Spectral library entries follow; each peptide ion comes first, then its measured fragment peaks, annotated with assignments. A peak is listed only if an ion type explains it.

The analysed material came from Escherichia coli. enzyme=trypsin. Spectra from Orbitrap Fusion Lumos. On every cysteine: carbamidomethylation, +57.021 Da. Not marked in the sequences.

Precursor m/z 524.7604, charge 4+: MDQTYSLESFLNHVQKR
120.0808 13 F immonium
136.0758 35 Y immonium
175.1188 19 y1
207.1127 19 SF-CO internal
235.1077 12 SF internal
244.0922 13 DQ internal
375.1330 11 b3
391.2247 15 y6^2+
431.2729 25 y3
439.2541 10 y7-NH3^2+
447.7666 28 y7^2+
476.1797 16 b4
521.3015 28 y8^2+
530.3410 19 y4
556.3046 13 y9-NH3^2+
564.8170 100 y9^2+
620.3330 43 y10-H2O^2+
629.3387 69 y10^2+
667.3997 17 y5
685.8794 19 y11^2+
708.2677 11 b6-H2O
729.3953 17 y12^2+
781.4432 33 y6
894.5265 16 y7
ID confidence: near certain

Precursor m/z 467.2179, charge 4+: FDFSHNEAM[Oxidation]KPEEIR
120.0809 100 F immonium
173.0921 6 EA-CO internal
175.1190 9 y1
201.0869 5 EA internal
225.0982 9 SH internal
235.1077 40 a2
263.1025 13 b2
288.2029 23 y2
322.1739 24 y5^2+
386.2219 5 y6^2+
417.2456 9 y3
457.2226 9 y11^3+
486.2326 7 y12^3+
495.2576 5 y8^2+
535.2561 5 y13^3+
535.5903 5 y13^3+ isotope
546.2883 11 y4
573.5983 9 y14^3+
573.9324 11 y14^3+ isotope
584.8019 8 y10-CH4SO^2+
616.8005 10 y10^2+
643.3411 90 y5
653.3309 7 y11-CH4SO^2+
685.3317 4 y11^2+
696.8481 8 y12-CH4SO^2+
728.8474 7 y12^2+
771.4373 8 y6
ID confidence: near certain

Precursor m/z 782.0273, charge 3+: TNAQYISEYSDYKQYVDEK
129.1021 26 y1-H2O
136.0756 61 Y immonium
147.1126 25 y1
198.0868 16 b2-H2O
200.1026 51 AQ internal
216.0978 100 b2
258.1444 40 y2-H2O
264.1340 18 QY-CO internal
270.1081 23 b3-NH3
276.1549 34 y2
287.1344 71 b3
292.1288 21 QY internal
363.1646 18 AQY internal
391.1821 35 y3
398.1667 23 b4-NH3
490.2505 18 y4
561.2296 17 b5-NH3
653.3148 19 y5
827.3695 19 y13^2+
827.8655 38 y13^2+ isotope
1072.5312 26 y8
1274.5836 32 y10
1653.7269 33 y13
1654.7247 36 y13 isotope
ID confidence: near certain